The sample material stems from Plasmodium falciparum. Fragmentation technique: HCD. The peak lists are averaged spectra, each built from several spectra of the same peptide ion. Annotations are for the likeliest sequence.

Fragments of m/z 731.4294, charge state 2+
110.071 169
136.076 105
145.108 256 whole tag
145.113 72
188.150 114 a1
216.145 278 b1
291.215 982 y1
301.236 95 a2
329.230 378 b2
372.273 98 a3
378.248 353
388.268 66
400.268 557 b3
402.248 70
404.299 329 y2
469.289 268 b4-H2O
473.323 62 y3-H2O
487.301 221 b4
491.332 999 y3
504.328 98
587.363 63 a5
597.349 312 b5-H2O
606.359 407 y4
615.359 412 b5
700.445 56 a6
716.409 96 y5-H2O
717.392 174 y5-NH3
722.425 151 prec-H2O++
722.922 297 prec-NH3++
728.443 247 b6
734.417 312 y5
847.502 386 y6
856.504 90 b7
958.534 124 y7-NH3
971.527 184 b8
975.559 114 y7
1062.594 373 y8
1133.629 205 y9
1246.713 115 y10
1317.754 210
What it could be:
1) [+144.1021]-ALASQLQDSLK[+144.1021] - confident, 99%
Formula: C58[13C]6H112N16[15N]2O20; Explained intensity: 88%; Cleavages seen: 10 of 10